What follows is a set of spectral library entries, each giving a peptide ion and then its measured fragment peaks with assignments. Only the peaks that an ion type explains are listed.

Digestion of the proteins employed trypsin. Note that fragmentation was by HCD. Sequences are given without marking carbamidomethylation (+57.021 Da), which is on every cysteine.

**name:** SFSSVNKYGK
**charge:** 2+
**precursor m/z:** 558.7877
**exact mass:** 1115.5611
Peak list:
mz=120.081 | abundance=155 | id=immonium F
mz=129.102 | abundance=264 | id=y1-H2O
mz=130.086 | abundance=69 | id=y1-NH3
mz=136.075 | abundance=38 | id=immonium Y
mz=147.113 | abundance=91 | id=y1
mz=186.124 | abundance=33 | id=y2-H2O
mz=204.134 | abundance=49 | id=y2
mz=207.112 | abundance=999 | id=a2
mz=235.106 | abundance=203 | id=b2
mz=243.145 | abundance=53 | id=internal NK
mz=304.125 | abundance=48 | id=b3-H2O
mz=367.196 | abundance=81 | id=y3
mz=398.217 | abundance=38 | id=y7^2+
mz=441.735 | abundance=63 | id=y8^2+
mz=609.339 | abundance=107 | id=y5
mz=708.406 | abundance=76 | id=y6
mz=795.436 | abundance=74 | id=y7
mz=864.453 | abundance=37 | id=y8-H2O
mz=882.463 | abundance=301 | id=y8
Assignment confidence: 0.99

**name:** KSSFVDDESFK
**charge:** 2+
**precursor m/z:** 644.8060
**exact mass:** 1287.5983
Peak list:
mz=147.113 | abundance=564 | id=y1
mz=199.108 | abundance=114 | id=b2-NH3
mz=216.134 | abundance=162 | id=b2
mz=294.181 | abundance=216 | id=y2
mz=381.214 | abundance=317 | id=y3
mz=492.245 | abundance=160 | id=y4-H2O
mz=510.256 | abundance=256 | id=y4
mz=625.284 | abundance=295 | id=y5
mz=636.301 | abundance=217 | id=prec-NH3^2+
mz=740.312 | abundance=382 | id=y6
mz=779.360 | abundance=200 | id=b7
mz=839.378 | abundance=345 | id=y7
mz=986.438 | abundance=137 | id=y8
mz=1055.465 | abundance=101 | id=y9-H2O
mz=1073.484 | abundance=421 | id=y9
mz=1124.495 | abundance=118 | id=b10-H2O
mz=1142.506 | abundance=212 | id=b10
mz=1160.509 | abundance=999 | id=y10
Assignment confidence: 0.99

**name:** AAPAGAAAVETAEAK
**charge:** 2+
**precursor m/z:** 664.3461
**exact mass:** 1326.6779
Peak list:
mz=141.102 | abundance=727 | id=internal AP-CO
mz=143.082 | abundance=93 | id=b2
mz=147.112 | abundance=218 | id=y1
mz=169.097 | abundance=713 | id=internal AP
mz=200.103 | abundance=85 | id=internal AGA
mz=200.139 | abundance=44 | id=y2-H2O
mz=201.086 | abundance=42 | id=internal AE
mz=218.149 | abundance=245 | id=y2
mz=226.118 | abundance=554 | id=internal PAG
mz=240.134 | abundance=241 | id=b3
mz=271.140 | abundance=124 | id=internal AGAA
mz=297.155 | abundance=607 | id=internal APAG
mz=311.171 | abundance=61 | id=b4
mz=329.182 | abundance=57 | id=y3-H2O
mz=340.197 | abundance=168 | id=a5
mz=347.191 | abundance=101 | id=y3
mz=368.192 | abundance=368 | id=b5
mz=418.226 | abundance=144 | id=y4
mz=439.231 | abundance=346 | id=b6
mz=519.278 | abundance=249 | id=y5
mz=584.298 | abundance=50 | id=y13-H2O^2+
mz=593.308 | abundance=694 | id=y13^2+
mz=648.319 | abundance=312 | id=y6
mz=747.388 | abundance=375 | id=y7
mz=818.421 | abundance=591 | id=y8
mz=889.459 | abundance=622 | id=y9
mz=960.503 | abundance=174 | id=y10
mz=1017.517 | abundance=999 | id=y11
mz=1088.555 | abundance=650 | id=y12
mz=1185.604 | abundance=86 | id=y13
Assignment confidence: 0.99

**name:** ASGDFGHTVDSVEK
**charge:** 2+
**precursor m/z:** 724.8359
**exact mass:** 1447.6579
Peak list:
mz=159.077 | abundance=284 | id=b2
mz=195.088 | abundance=178 | id=internal GH
mz=258.144 | abundance=999 | id=y2-H2O
mz=260.087 | abundance=229 | id=internal SGD
mz=276.155 | abundance=559 | id=y2
mz=331.124 | abundance=396 | id=b4
mz=462.255 | abundance=379 | id=y4
mz=559.778 | abundance=298 | id=y10^2+
mz=577.282 | abundance=291 | id=y5
mz=645.792 | abundance=289 | id=y12^2+
mz=676.340 | abundance=378 | id=y6
mz=689.322 | abundance=323 | id=y13^2+
mz=715.831 | abundance=329 | id=prec-H2O^2+
mz=773.331 | abundance=155 | id=b8
mz=777.395 | abundance=560 | id=y7
mz=872.396 | abundance=202 | id=b9
mz=914.466 | abundance=295 | id=y8
mz=971.475 | abundance=393 | id=y9
mz=987.422 | abundance=387 | id=b10
mz=1056.425 | abundance=349 | id=b11-H2O
mz=1074.451 | abundance=343 | id=b11
mz=1155.506 | abundance=336 | id=b12-H2O
mz=1173.514 | abundance=168 | id=b12
Assignment confidence: 0.99

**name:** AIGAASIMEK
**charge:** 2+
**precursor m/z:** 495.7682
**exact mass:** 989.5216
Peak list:
mz=129.102 | abundance=707 | id=y1-H2O
mz=130.086 | abundance=187 | id=y1-NH3
mz=147.113 | abundance=395 | id=y1
mz=157.133 | abundance=999 | id=a2
mz=171.114 | abundance=70 | id=internal IG
mz=173.129 | abundance=67 | id=internal SI-CO
mz=185.128 | abundance=121 | id=b2
mz=200.103 | abundance=162 | id=internal GAA
mz=201.123 | abundance=81 | id=internal SI
mz=242.151 | abundance=125 | id=b3
mz=258.142 | abundance=83 | id=y2-H2O
mz=276.155 | abundance=84 | id=y2
mz=407.198 | abundance=155 | id=y3
mz=607.319 | abundance=75 | id=y5
mz=678.344 | abundance=70 | id=y6
mz=806.408 | abundance=355 | id=y8
Assignment confidence: 0.99